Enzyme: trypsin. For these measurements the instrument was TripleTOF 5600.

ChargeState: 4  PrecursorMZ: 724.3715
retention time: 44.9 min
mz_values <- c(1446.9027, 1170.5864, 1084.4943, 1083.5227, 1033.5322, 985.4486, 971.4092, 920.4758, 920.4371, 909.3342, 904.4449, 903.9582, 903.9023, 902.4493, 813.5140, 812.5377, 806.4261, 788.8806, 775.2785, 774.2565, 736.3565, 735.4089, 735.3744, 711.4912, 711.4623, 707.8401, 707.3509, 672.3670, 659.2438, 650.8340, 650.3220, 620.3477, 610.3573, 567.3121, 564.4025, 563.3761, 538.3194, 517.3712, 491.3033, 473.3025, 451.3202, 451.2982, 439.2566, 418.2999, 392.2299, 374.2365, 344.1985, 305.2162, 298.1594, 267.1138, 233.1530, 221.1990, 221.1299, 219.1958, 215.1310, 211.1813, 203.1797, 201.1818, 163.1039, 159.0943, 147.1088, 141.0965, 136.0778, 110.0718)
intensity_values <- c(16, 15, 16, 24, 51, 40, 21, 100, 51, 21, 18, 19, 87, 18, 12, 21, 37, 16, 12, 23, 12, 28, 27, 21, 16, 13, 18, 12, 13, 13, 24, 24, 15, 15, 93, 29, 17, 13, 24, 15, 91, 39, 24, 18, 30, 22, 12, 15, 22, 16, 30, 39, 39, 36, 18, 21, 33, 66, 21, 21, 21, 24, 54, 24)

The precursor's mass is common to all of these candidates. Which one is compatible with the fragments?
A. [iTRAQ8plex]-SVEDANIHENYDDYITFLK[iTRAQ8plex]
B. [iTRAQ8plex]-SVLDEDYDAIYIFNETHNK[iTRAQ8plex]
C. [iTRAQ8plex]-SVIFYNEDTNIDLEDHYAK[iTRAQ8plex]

A, peptide [iTRAQ8plex]-SVEDANIHENYDDYITFLK[iTRAQ8plex]. Totals of matched b and y ions: 17 for A, 4 for B and 3 for C.

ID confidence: high, 99%
Fragment annotation: 451.3202 -> y1 | 564.4025 -> y2 | 711.4623 -> y3 | 812.5377 -> y4 | 392.2299 -> b1 | 491.3033 -> b2 | 620.3477 -> b3 | 735.3744 -> b4 | 806.4261 -> b5 | 920.4758 -> b6 | 1033.5322 -> b7 | 1170.5864 -> b8 | 650.3220 -> b9(2+) | 707.3509 -> b10(2+) | 788.8806 -> b11(2+) | 903.9023 -> b13(2+) | 985.4486 -> b14(2+) | 650.8340 -> y8-H2O(2+) | 473.3025 -> b2-H2O | 902.4493 -> b6-H2O | 1083.5227 -> b16-H2O(2+) | 110.0718 -> imm. H | 136.0778 -> imm. Y | 305.2162 -> intact tag